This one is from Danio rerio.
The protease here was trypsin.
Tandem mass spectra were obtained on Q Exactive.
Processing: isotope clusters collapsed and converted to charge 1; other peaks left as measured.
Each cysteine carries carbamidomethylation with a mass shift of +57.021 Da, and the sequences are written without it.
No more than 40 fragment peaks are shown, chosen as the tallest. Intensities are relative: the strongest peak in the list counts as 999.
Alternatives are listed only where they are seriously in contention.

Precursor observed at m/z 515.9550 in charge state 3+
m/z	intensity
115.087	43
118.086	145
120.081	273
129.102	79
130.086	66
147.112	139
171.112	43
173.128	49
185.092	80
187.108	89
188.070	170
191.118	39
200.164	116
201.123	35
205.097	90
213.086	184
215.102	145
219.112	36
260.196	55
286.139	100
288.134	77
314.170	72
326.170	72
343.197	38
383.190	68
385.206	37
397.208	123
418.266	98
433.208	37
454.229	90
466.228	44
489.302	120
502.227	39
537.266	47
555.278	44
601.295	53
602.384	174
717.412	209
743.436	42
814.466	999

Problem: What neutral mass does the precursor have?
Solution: It is 1544.843 Da, since (m/z − 1.00728) × 3 gives that value.

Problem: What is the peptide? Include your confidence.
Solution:
#1 VDVAFSLPDLASALK: high, 99%

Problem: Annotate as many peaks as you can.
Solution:
F immonium 120.081
y1-H2O 129.102
y1-NH3 130.086
y1 147.112
internal-VA 171.112
internal-PD-CO 185.092
a2 187.108
internal-AF-CO 191.118
y4-NH3^2 201.123
internal-PD 213.086
b2 215.102
internal-AF 219.112
y2 260.196
internal-DVA 286.139
b3 314.170
internal-LPD 326.170
internal-LASA 343.197
b4 385.206
internal-PDLA 397.208
y4 418.266
internal-DVAF 433.208
y5 489.302
internal-PDLASA 555.278
b6-H2O 601.295
y6 602.384
y7 717.412
y8 814.466

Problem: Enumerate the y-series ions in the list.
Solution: y1, y2, y4, y5, y6, y7 and y8.

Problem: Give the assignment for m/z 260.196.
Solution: m/z: 260.196 | Ion: y2 | Description: the last 2 residues (LK), charge 1+